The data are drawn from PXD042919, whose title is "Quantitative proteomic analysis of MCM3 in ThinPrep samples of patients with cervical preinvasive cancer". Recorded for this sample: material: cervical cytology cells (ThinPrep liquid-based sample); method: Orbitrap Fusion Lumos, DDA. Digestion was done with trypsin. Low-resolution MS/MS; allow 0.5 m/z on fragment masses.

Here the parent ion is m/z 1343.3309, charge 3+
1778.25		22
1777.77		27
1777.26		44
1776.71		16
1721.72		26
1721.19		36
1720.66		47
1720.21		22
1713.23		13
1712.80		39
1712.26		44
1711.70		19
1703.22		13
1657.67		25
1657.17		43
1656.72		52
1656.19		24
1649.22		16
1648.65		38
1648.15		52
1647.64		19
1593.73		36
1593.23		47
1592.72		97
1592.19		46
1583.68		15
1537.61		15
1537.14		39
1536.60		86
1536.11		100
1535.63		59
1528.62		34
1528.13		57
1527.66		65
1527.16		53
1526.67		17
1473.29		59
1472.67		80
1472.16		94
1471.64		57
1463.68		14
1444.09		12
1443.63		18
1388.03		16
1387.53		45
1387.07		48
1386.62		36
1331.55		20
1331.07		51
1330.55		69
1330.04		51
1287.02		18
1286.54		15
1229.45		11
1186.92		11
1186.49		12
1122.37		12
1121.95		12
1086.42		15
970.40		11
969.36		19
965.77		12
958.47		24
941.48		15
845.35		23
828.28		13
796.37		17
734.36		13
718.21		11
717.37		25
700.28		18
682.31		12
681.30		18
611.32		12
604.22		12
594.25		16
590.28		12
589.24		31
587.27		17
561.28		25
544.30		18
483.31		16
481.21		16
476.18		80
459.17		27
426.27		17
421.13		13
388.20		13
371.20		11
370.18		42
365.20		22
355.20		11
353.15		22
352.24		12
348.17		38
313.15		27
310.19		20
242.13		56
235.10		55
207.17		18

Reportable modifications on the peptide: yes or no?
Yes (carbamidomethylation on C28).

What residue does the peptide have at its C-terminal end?
The residue is lysine (K).

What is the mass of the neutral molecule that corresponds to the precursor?
With 1.00728 as the proton mass, (m/z − 1.00728) × 3 = 4026.971 Da.

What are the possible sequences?
YALQLQQIQGLISSIEAQLSELRSEMEC(+57.02)QNQEYK (prob. 99%)

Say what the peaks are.
310.19 = y2, 681.30 = y5, 969.36 = y7, 1229.45 = y9, 1121.95 = y18²⁺, 1186.49 = y19²⁺, 1287.02 = y21²⁺, 1330.55 = y22²⁺, 1387.07 = y23²⁺, 1443.63 = y24²⁺, 1472.16 = y25²⁺, 1536.11 = y26²⁺, 1592.72 = y27²⁺, 1656.19 = y28²⁺, 1720.66 = y29²⁺, 1777.26 = y30²⁺, 235.10 = b2, 348.17 = b3, 476.18 = b4, 589.24 = b5, 717.37 = b6, 845.35 = b7, 958.47 = b8, 421.13 = y3-H2O, 459.17 = b4-NH3, 700.28 = b6-NH3, 828.28 = b7-NH3, 941.48 = b8-NH3, 207.17 = a2, 561.28 = a5, 1086.42 = y17²⁺ or b9, 1526.67 = b14-NH3 or y26-H2O²⁺, 590.28 = b5 isotope, 718.21 = b6 isotope, 970.40 = y7 isotope

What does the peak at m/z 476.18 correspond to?
m/z 476.18: b4, the first 4 residues (YALQ), charge 1+.

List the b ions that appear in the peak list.
b2, b3, b4, b5, b6, b7 and b8.

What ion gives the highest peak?
The ion y26²⁺ gives the peak at m/z 1536.11; it corresponds to the last 26 residues (QGLISSIEAQLSELRSEMECQNQEYK), charge 2+.